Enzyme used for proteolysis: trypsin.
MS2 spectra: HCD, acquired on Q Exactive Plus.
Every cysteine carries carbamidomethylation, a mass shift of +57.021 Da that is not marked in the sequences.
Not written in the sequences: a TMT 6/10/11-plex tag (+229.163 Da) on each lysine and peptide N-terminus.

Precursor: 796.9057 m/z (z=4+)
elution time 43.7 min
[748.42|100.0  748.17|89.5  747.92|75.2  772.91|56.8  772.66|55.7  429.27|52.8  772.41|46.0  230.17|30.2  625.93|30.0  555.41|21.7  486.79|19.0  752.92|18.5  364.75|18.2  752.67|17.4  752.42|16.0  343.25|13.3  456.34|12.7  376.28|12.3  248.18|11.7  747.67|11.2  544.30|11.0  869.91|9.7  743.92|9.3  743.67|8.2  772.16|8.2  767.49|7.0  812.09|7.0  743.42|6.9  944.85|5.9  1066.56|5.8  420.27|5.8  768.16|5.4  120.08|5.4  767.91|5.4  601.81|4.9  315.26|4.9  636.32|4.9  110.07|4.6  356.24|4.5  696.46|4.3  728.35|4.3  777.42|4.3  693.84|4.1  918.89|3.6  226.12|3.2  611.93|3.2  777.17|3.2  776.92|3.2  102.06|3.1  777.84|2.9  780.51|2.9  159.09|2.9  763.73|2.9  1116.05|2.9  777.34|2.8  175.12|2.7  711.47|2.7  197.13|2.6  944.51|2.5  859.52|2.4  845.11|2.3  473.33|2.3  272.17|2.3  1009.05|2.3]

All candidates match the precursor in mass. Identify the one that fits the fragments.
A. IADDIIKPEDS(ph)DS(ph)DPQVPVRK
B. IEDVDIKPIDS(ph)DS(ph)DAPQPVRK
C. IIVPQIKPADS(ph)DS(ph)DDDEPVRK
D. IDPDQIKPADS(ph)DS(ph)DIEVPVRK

C - IIVPQIKPADS(ph)DS(ph)DDDEPVRK.

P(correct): 0.99
Fragment assignments:
prec-H3PO4⁴⁺ 13C2 772.91
prec-H3PO4⁴⁺ 13C 772.66
y5²⁺ 429.27
prec-H3PO4⁴⁺ 772.41
cleaved tag 230.17
b7²⁺ 625.93
b3 555.41
y6²⁺ 486.79
y4²⁺ 364.75
b1 343.25
b2 456.34
y1 376.28
y7²⁺ 544.30
b10²⁺ 767.49
y5-H2O²⁺ 420.27
y8²⁺ 601.81
a1 315.26
y9-H3PO4²⁺ 636.32
y4-NH3²⁺ 356.24
internal PQIK 696.46
y10-H3PO4²⁺ 693.84
y14-H3PO4²⁺ 918.89
imm(E) 102.06
y11-H3PO4²⁺ 13C 777.84
b5 780.51
y11-H3PO4²⁺ 777.34
y4-NH3 711.47
b12-H3PO4²⁺ 859.52